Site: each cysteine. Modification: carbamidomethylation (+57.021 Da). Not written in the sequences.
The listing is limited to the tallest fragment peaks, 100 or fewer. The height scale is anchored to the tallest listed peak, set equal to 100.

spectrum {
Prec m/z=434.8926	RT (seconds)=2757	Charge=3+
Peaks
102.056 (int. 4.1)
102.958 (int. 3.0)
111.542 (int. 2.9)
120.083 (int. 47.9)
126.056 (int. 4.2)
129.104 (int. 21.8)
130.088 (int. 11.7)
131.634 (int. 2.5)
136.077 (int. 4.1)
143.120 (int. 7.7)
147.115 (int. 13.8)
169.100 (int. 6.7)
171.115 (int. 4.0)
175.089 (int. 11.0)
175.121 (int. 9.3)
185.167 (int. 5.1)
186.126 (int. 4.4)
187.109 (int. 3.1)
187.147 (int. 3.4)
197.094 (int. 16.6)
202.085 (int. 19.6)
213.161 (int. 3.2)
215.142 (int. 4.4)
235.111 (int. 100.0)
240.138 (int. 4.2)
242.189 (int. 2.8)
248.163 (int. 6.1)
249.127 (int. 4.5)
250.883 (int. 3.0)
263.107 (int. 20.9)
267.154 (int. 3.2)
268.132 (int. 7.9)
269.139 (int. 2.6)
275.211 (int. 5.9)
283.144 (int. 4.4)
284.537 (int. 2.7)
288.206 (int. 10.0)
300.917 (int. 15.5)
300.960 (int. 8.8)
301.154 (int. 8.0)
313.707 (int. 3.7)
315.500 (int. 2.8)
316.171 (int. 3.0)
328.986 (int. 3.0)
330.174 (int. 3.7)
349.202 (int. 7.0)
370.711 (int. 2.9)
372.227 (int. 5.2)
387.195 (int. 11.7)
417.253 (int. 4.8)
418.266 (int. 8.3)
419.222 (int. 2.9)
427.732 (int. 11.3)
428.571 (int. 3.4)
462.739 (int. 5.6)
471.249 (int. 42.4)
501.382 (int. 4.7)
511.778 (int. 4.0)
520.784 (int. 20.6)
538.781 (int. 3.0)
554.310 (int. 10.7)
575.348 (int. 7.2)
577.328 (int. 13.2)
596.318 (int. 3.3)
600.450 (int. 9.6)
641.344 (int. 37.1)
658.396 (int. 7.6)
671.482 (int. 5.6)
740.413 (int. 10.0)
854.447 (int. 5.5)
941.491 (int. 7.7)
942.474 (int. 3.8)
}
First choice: DFVSNVSHELR (prob. 99%)
Modified residues: none | Molecular formula: C56H87N17O19 | Calculated monoisotopic mass: 1301.6364 Da | Precursor mass error: +15.0 ppm | Backbone bonds with an ion: 9 of 10 | Measured neutral mass: 1301.656 Da | Order taken from the database: D1-F2
Peaks accounted for: immonium E (102.056); immonium F (120.083); int VS-H2O (169.100); y1 (175.121); int VS (187.109); int SN (202.085); a2 (235.111); b2 (263.107); int VSN-H2O (283.144); y2 (288.206); int VSN (301.154); y6^2+ (370.711); y3 (417.253); y7-NH3^2+ (419.222); y7^2+ (427.732); y8-NH3^2+ (462.739); y8^2+ (471.249); y9-H2O^2+ (511.778); y9^2+ (520.784); y4 (554.310); y5 (641.344); y6 (740.413); y8 (941.491)

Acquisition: Sample conditions: material: bacterial cells; medium: meat simulation medium; time: exponential growth phase. The peptides come from proteins digested with trypsin. The mass spectrometer used was Q Exactive HF-X, with HCD as the fragmentation method.